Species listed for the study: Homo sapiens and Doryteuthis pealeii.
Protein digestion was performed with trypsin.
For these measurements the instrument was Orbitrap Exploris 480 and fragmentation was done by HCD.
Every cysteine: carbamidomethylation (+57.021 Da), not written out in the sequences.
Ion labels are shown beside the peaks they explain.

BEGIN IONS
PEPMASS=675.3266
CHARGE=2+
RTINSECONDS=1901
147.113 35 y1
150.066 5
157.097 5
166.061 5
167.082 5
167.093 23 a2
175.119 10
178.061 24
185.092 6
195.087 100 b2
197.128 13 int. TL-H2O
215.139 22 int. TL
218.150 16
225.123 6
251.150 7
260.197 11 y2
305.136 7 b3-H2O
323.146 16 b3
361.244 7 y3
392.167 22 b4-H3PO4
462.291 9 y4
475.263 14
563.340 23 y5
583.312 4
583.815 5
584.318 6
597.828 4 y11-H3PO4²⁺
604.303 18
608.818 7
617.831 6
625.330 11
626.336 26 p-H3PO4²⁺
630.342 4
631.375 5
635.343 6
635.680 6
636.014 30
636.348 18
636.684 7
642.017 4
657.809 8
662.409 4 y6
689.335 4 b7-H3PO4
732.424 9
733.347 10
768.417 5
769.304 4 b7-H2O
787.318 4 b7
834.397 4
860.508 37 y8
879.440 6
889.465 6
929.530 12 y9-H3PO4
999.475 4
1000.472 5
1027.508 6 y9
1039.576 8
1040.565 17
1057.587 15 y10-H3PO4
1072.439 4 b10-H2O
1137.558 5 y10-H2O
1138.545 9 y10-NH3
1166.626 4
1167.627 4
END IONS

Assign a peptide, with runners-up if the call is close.
1. GHQS(+79.97)PTVTTTLK (99%)

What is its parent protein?
Isoform 2 of Kinesin light chain (P46825-2, Doryteuthis pealeii), residues 457 to 468; it is shared, with other genes numbering 1.

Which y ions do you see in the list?
y1, y2, y3, y4, y5, y6, y8 and y9.

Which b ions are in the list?
b2, b3 and b7.

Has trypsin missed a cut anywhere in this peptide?
Missed sites: 0.